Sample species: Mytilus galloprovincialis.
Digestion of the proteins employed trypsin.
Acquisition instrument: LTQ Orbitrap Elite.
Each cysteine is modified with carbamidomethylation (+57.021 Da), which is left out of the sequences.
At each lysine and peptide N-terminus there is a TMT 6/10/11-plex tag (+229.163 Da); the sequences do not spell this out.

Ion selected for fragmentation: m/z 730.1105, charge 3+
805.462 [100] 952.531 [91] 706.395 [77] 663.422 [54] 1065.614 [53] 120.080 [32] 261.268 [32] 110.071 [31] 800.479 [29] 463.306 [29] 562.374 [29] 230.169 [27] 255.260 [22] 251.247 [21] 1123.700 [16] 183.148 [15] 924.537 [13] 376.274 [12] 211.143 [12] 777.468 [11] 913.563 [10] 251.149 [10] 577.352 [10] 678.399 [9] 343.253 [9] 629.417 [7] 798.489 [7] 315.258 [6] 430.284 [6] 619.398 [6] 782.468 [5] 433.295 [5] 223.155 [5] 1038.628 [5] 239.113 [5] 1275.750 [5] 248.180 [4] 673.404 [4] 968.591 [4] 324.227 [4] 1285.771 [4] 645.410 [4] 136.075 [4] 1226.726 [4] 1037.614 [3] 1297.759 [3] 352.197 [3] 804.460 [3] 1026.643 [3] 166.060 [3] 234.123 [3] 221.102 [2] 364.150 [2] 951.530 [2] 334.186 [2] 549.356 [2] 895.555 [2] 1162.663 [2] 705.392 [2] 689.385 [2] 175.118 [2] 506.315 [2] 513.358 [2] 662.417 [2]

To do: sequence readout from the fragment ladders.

The precursor, m/z 730.1105 with charge state 3+, has neutral mass 2187.310 Da.

From a start of water plus a proton (19.018), the y ions read from the C-terminal end:
y1 376.274: +357.256 = K(+229.16)
y2 463.306: +87.032 = S
y3 562.374: +99.068 = V
y4 663.422: +101.048 = T
y5 800.479: +137.057 = H
y6 913.563: +113.084 = L/I
y7 1026.643: +113.080 = L/I
y8 1123.700: +97.057 = P
The whole peptide (MH+) lies 1064.62 above the last y ion, matching an unresolved gap

Starting from a proton (1.007), the b series reads from the N-terminus:
b1 343.253: +342.246 = L/I with the terminal +229.16
b2 430.284: +87.031 = S
b3 577.352: +147.068 = F
b4 706.395: +129.043 = E
b5 805.462: +99.067 = V
b6 952.531: +147.069 = F
b7 1065.614: +113.083 = L/I
b8 1162.663: +97.049 = P
b9 1275.750: +113.087 = L/I

The spectrum is assigned to ISFEVFLPILHTVSK, calculated mass 2187.307 Da. Caveat: nothing in these steps tells L from I.

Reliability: 99%
Assigned peaks: 376.27: y1+, 463.31: y2+, 562.37: y3+, 663.42: y4+, 800.48: y5+, 913.56: y6+, 1026.64: y7+, 1123.70: y8+, 343.25: b1+, 430.28: b2+, 577.35: b3+, 706.40: b4+, 805.46: b5+, 952.53: b6+, 1065.61: b7+, 1162.66: b8+, 1275.75: b9+, 223.16: y2-H2O++, 645.41: y4-H2O+, 782.47: y5-H2O+, 895.56: y6-H2O+, 315.26: a1+, 549.36: a3+, 678.40: a4+, 777.47: a5+, 924.54: a6+, 1037.61: a7+, 183.15: int. LP-CO, 211.14: int. LP, 221.10: int. HT-H2O, 239.11: int. HT, 251.15: int. LH, 324.23: int. LPI, 334.19: int. LHT-H2O, 352.20: int. LHT, 364.15: int. SFE, 110.07: Imm-H, 120.08: Imm-F, 230.17: whole tag